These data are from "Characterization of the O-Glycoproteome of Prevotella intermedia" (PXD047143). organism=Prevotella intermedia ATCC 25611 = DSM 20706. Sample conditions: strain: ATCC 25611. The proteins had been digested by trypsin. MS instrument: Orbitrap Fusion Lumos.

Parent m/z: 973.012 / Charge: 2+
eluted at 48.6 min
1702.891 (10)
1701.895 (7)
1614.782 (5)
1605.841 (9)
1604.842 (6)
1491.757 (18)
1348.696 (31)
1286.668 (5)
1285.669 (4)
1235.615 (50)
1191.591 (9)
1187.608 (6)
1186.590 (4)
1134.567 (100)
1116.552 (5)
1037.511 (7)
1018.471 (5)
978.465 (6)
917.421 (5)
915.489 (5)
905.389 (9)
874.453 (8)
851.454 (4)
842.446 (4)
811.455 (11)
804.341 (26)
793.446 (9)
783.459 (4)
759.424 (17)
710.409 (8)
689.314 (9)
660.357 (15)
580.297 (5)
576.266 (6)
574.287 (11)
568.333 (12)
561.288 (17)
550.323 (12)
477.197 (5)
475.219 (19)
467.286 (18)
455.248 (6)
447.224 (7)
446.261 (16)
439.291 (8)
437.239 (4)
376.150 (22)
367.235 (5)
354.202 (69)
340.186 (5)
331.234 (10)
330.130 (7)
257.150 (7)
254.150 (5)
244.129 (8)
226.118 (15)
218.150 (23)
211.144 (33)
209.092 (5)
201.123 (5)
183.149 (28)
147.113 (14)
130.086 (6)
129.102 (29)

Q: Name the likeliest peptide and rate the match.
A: DKPLE[Methyl]LTPYDVVDDIAK
How sure: 90%
Could also be: n/a

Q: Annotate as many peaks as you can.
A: 129.102 (y1-H2O+), 130.086 (y1-NH3+), 147.113 (y1+), 183.149 (int(PL-CO)), 201.123 (y2-NH3+), 211.144 (int(PL)), 218.150 (y2+), 226.118 (b2-H2O+), 244.129 (b2+), 257.150 (int(LE[Methyl])), 330.130 (int(VDD)), 331.234 (y3+), 354.202 (int(PLE[Methyl])), 376.150 (int(PYD)), 437.239 (b4-NH3+), 446.261 (y4+), 455.248 (int(E[Methyl]LTP)), 467.286 (int(PLE[Methyl]L)), 475.219 (int(PYDV)), 477.197 (int(TPYD)), 561.288 (y5+), 568.333 (int(PLE[Methyl]LT)), 574.287 (int(PYDVV)), 580.297 (b5-NH3+), 660.357 (y6+), 689.314 (int(PYDVVD)), 710.409 (b6+), 759.424 (y7+), 783.459 (a7+), 793.446 (b7-H2O+), 811.455 (b7+), 842.446 (y15-H2O++), 851.454 (y15++), 874.453 (y8+), 1037.511 (y9+), 1116.552 (y10-H2O+), 1134.567 (y10+), 1186.590 (b10+), 1235.615 (y11+), 1285.669 (b11+), 1286.668 (b11+ isotope), 1348.696 (y12+), 1491.757 (y13+), 1604.842 (y14+), 1605.841 (y14+ isotope), 1614.782 (b14+), 1701.895 (y15+), 1702.891 (y15+ isotope)